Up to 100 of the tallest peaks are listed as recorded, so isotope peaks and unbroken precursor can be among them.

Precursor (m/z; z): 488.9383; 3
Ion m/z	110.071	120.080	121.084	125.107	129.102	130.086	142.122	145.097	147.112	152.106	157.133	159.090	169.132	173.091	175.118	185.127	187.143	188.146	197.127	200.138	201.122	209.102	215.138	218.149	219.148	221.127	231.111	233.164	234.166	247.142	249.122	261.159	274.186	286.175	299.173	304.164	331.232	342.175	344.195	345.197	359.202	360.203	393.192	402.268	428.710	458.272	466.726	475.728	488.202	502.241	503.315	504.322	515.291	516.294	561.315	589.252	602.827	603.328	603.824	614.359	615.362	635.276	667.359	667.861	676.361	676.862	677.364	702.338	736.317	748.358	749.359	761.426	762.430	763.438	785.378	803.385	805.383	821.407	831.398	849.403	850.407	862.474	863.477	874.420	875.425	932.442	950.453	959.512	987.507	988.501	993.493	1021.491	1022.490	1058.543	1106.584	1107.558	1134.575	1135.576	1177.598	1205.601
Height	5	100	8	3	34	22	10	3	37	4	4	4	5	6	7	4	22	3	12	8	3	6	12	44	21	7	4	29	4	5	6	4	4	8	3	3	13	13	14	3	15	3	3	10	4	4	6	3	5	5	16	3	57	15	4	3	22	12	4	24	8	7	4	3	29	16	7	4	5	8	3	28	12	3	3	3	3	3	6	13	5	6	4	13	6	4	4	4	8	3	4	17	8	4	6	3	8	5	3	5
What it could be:
- IFSREDTITALAK, 0.99
Mods: none
Error: -3.6 ppm
Cleavages seen: 9 of 12
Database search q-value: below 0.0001
Protein match: Putative Tn7-like transposition protein C (NITMOv2_0118, A0A0K2G6J0)
Position in protein: 41-53
Taxon: Nitrospira moscoviensis
Neutral mass: 1463.793 Da
Residues the ladder does not order: S3-D6
What each peak is:
  147.112 y1 +K
  218.149 y2 +A
  331.232 y3 +L
  402.268 y4 +A
  503.315 y5 +T
  602.827 y11++
  676.361 y12++ +F
  261.159 b2 +IF
  748.358 b6
  849.403 b7 +T
  1134.575 b10 +ITA
  129.102 y1-H2O
  130.086 y1-NH3
  200.138 y2-H2O
  201.122 y2-NH3
  667.359 y12-H2O++
  831.398 b7-H2O
  233.164 a2
  821.407 a7
  1106.584 a10
  145.097 int. TA-CO
  157.133 int. AL-CO
  173.091 int. TA
  185.127 int. AL
  187.143 int. TI-CO
  197.127 int. TI-H2O
  215.138 int. TI
  286.175 int. ITA
  120.080 Imm-F
  121.084 Imm-F M+1
  188.146 int. TI-CO M+1
  234.166 a2 M+1
  504.322 y5 M+1
  603.328 y11++ M+1
  603.824 y11++ M+2
  667.861 y12-H2O++ M+1
  676.862 y12++ M+1
  677.364 y12++ M+2
  749.359 b6 M+1
  850.407 b7 M+1
  1135.576 b10 M+1

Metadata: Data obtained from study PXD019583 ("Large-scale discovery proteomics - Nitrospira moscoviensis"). Species sampled: Nitrospira moscoviensis. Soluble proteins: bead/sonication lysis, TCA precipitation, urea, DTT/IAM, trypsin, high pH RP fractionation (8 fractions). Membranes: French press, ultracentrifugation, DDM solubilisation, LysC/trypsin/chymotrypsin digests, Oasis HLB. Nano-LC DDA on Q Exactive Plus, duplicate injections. Experimental condition: run type: fraction series; strain: M-1; genome: NZ_CP011801.1; material: cells; medium: NOB mineral salts medium with nitrite; setting: membrane bioreactor, steady state; extract: soluble protein fraction, high pH reversed-phase fractionated; fraction: high pH fraction 6. The proteins were cleaved with trypsin.